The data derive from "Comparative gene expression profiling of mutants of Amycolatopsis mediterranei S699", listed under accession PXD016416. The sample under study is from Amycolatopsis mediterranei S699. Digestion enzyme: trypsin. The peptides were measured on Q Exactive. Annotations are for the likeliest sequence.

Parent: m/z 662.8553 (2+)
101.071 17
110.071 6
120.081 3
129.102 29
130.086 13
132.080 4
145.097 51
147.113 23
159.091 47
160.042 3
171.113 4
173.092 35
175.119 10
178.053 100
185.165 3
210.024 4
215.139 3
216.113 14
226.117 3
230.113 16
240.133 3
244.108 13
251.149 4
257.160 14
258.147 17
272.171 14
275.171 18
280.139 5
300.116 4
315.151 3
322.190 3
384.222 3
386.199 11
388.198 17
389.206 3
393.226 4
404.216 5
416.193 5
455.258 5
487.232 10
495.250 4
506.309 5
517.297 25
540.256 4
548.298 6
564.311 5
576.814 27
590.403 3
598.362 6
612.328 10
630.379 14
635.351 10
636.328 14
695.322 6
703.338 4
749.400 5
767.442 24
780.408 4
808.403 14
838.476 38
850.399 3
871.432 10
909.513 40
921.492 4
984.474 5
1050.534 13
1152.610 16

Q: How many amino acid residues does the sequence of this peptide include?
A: Number of residues: 12.

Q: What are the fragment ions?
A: 147.113: y1 +K, 275.171: y2 +Q, 404.216: y3 +E, 517.297: y4 +L, 630.379: y5 +I, 767.442: y6 +H, 384.222: y6^2, 838.476: y7 +A, 909.513: y8 +A, 455.258: y8^2, 548.298: y9^2 +W, 1152.610: y10 +G, 576.814: y10^2, 612.328: y11^2 +A, 173.092: b2 +TA, 230.113: b3 +G, 416.193: b4 +W, 487.232: b5 +A, 695.322: b7 +AH, 808.403: b8 +I, 921.492: b9 +L, 1050.534: b10 +E, 129.102: y1-H2O, 130.086: y1-NH3, 257.160: y2-H2O, 258.147: y2-NH3, 386.199: y3-H2O, 540.256: b6-H2O, 145.097: a2, 388.198: a4, 780.408: a8, 216.113: internal GW-CO, 244.108: internal GW, 251.149: internal HI, 280.139: internal AAH, 393.226: internal AAHI, 101.071: imm Q, 110.071: imm H, 159.091: imm W

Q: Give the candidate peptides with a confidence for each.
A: TAGWAAHILEQK
Match confidence: 99%

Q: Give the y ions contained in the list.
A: y1, y2, y3, y4, y5, y6, y7, y8, y9, y10 and y11.